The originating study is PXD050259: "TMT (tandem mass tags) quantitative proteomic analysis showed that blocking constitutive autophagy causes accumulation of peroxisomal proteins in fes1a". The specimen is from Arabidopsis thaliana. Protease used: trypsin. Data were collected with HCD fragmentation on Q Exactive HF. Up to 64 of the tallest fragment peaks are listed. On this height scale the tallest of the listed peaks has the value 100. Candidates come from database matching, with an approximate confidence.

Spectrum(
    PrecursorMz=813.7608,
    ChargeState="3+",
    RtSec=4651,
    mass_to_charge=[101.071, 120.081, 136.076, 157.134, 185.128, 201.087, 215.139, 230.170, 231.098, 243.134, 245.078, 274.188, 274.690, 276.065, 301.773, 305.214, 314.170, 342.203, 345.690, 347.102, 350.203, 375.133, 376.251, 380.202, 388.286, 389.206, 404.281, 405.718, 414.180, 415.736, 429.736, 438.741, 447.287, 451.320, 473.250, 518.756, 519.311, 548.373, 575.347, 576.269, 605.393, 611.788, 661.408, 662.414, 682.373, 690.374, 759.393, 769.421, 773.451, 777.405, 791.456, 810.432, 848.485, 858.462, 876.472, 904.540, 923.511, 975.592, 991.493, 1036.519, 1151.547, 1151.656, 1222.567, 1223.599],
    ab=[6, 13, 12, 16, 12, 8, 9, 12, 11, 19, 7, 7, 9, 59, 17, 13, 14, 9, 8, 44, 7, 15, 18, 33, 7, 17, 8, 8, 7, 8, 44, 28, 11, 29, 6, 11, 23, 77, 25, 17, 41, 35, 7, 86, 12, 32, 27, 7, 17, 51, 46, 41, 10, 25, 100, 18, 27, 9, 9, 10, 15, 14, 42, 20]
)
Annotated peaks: Imm-Q at 101.07, internal AI-CO at 157.13, internal AI at 185.13, internal EA at 201.09, internal IE-CO at 215.14, internal IE at 243.13, y2^2+ at 274.69, internal C(+57.02)D at 276.07, cleaved tag at 305.21, internal AIE at 314.17, internal C(+57.02)DA at 347.10, internal VC(+57.02)D at 375.13, b1 at 376.25, b2 at 447.29, y1 at 451.32, y2 at 548.37, b3 at 575.35, y3 at 605.39, y4 at 662.41, b4 at 690.37, b5-H2O at 759.39, y5-H2O at 773.45, b5 at 777.41, y5 at 791.46, a6 at 848.49, b6-H2O at 858.46, b6 at 876.47, y6 at 904.54, b9 at 1222.57
Candidate: (+304.21)-AAQDSVC(+57.02)DAIEAIEGGPK(+304.21)
Estimated probability: 0.99
Modified residues: a TMTpro tag on the N-terminus, carbamidomethylation on C7 and a TMTpro tag on K18
Theoretical neutral mass: 2438.2608 Da
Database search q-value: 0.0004
Observed mass: 2438.261 Da
Stretches of unproven order: C7-A9, I10-A12